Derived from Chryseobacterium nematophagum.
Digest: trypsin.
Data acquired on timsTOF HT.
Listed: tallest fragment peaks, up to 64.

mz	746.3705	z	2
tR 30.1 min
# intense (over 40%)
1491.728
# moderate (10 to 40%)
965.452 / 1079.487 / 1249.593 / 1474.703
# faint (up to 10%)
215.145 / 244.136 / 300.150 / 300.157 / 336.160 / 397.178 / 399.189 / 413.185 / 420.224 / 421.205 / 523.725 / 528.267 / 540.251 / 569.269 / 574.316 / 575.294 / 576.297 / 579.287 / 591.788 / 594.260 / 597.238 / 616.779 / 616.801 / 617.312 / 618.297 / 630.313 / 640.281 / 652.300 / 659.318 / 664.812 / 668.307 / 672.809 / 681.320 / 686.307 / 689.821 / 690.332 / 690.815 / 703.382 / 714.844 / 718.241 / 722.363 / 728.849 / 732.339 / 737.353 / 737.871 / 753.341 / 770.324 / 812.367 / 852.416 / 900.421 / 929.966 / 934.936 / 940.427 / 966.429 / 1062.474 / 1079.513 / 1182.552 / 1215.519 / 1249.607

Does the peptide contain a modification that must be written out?
Yes. Mods: deamidation on Q2.

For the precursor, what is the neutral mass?
Result 1490.726 Da; calc: (m/z − 1.00728) × 2.

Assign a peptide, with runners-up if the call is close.
IQ[Deamidated]GLNNEFHQYK - 0.99

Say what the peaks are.
575.294 y4; 722.363 y5; 965.452 y7; 1079.487 y8; 540.251 y8^2; 1249.593 y10; 689.821 y11^2; 300.157 b3; 1182.552 b10; 591.788 b10^2; 420.224 y3-H2O; 421.205 y3-NH3; 1062.474 y8-NH3; 616.779 y10-NH3^2; 681.320 y11-NH3^2; 753.341 b7-NH3; 900.421 b8-NH3; 737.353 parent-H2O^2; 1491.728 parent